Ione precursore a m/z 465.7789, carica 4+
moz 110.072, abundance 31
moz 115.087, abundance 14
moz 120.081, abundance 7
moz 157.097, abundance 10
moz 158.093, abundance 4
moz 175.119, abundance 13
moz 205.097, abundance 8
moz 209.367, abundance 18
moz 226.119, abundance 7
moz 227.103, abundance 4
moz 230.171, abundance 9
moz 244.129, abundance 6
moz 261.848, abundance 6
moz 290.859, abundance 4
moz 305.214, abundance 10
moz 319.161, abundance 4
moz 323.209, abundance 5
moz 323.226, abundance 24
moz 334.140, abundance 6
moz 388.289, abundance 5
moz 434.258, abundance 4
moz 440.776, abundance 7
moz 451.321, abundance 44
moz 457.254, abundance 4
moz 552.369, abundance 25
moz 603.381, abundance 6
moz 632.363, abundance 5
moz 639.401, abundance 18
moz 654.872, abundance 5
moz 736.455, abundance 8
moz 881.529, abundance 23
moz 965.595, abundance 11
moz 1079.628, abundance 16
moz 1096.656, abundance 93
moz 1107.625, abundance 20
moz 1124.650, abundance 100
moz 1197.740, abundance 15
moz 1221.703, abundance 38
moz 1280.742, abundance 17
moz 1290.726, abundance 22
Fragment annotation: 227.103 -> internal PE; 305.214 -> cleaved tag; 440.776 -> b5-H2O^2+; 451.321 -> y1; 552.369 -> y2; 639.401 -> y3; 654.872 -> b9^2+; 736.455 -> y4; 881.529 -> b5-NH3; 1096.656 -> a7; 1107.625 -> b7-NH3; 1124.650 -> b7; 1221.703 -> b8; 1290.726 -> b9-H2O
Top candidate: [TMTpro]-RRPPSPEPSTK[TMTpro]
Match confidence: 90%
Elemental formula: C69[13C]14H140N20[15N]4O23; Calculated mass: 1859.0874 Da; Mass error: -0.5 ppm; Backbone bonds with an ion: 4 of 10; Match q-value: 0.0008; Protein: Spectrin beta chain, non-erythrocytic 1 (SPTBN1, Q01082); Residues: 2098-2108; Organism: Homo sapiens; Precursor neutral mass: 1859.086 Da; Residues the ladder does not order: R1-E7

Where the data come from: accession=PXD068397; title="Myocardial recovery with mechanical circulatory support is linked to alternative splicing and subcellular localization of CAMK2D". The sample originates from Homo sapiens. The digestion used trypsin. Instrument: Q Exactive HF-X. Where isotope peaks gave a fragment's charge, it was converted to its singly charged m/z.